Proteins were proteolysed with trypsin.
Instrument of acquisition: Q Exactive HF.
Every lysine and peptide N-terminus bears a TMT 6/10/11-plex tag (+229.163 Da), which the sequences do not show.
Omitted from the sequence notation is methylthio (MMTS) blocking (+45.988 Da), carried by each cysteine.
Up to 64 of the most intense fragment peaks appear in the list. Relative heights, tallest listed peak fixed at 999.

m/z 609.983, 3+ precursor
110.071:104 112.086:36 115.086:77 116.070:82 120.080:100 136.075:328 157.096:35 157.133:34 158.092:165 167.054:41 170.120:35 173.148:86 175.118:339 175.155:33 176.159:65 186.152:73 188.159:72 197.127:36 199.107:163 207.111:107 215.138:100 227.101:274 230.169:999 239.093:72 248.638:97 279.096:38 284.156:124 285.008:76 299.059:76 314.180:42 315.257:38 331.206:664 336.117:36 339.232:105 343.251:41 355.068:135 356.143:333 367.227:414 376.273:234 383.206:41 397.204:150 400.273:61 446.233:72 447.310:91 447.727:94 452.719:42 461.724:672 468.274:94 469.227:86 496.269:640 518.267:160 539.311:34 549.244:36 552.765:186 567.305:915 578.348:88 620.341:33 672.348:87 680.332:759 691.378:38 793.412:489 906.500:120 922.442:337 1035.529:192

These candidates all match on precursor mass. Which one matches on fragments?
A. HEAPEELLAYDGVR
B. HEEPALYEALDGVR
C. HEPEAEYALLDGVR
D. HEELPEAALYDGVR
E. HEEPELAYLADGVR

HEAPEELLAYDGVR, labeled A. Match counts for b and y ions: 15 for A, 10 for B, 12 for C, 9 for D and 9 for E.

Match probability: 99%
Assignments: 110.071: H immonium | 112.086: R-NH3 immonium | 136.075: Y immonium | 157.096: internal-GV | 158.092: y1-NH3 | 175.118: y1 | 199.107: internal-PE-CO | 227.101: internal-PE | 230.169: cleaved tag | 248.638: b2++ | 279.096: internal-YD | 284.156: b3++ | 314.180: y3-NH3 | 331.206: y3 | 336.117: internal-YDG | 339.232: a1 | 356.143: internal-PEE | 367.227: b1 | 397.204: b5++ | 446.233: y4 | 452.719: b6-H2O++ | 461.724: b6++ | 468.274: a2 | 469.227: internal-PEEL | 496.269: b2 | 518.267: b7++ | 539.311: a3 | 567.305: b3 | 680.332: y6 | 906.500: y8 | 922.442: b6 | 1035.529: b7